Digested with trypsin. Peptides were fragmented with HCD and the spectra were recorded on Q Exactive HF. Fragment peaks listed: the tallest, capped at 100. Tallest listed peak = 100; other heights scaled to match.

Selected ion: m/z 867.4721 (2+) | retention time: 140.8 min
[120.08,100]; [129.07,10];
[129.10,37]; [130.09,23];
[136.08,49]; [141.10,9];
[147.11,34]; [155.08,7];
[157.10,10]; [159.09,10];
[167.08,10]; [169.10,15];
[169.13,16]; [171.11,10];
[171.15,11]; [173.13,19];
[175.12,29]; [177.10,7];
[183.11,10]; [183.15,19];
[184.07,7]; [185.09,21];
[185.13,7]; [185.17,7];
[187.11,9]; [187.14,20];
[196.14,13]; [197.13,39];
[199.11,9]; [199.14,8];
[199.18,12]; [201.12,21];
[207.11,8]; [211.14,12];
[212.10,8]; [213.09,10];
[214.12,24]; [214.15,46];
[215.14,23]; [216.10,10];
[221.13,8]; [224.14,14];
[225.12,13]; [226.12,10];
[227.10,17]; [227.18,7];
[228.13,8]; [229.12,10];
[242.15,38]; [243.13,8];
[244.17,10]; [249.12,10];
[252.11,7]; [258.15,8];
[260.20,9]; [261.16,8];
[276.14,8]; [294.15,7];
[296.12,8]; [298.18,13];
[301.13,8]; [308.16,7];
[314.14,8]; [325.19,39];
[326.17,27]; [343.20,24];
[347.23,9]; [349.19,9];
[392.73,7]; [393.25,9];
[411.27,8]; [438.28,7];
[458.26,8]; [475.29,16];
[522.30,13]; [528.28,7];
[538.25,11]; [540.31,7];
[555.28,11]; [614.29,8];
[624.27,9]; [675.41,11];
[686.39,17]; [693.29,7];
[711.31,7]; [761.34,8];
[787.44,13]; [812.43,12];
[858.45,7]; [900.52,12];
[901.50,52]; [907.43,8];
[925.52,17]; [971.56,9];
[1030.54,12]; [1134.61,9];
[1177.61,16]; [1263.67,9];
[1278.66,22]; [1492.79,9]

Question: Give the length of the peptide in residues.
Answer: Residue count: 15.

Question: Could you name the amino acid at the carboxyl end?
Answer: K = lysine.

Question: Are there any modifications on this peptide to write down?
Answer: No modification to report.

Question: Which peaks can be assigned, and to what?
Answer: {"immonium F": 120.08, "y1-H2O": 129.10, "y1-NH3": 130.09, "y1": 147.11, "a2": 214.15, "b2-H2O": 224.14, "b2-NH3": 225.12, "b2": 242.15, "y2": 260.20, "b3-H2O": 325.19, "b3-NH3": 326.17, "b3": 343.20, "y3": 347.23, "b4-H2O": 438.28, "y4-NH3": 458.26, "y4": 475.29, "b5-NH3": 540.31, "internal PESIQ": 555.28, "b6-H2O": 686.39, "y8": 901.50, "y9": 1030.54, "y10": 1177.61, "y11": 1278.66, "y13": 1492.79}

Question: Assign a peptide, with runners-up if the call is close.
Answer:
* QLTITFEPESIQSLK: 0.99

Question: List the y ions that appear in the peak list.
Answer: y1, y2, y3, y4, y8, y9, y10, y11 and y13.

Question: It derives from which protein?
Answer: Nucleoporin_N domain-containing protein (npp-8, Q95Y15, Caenorhabditis elegans), residues 683 to 697.

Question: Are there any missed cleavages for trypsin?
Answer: Zero missed sites.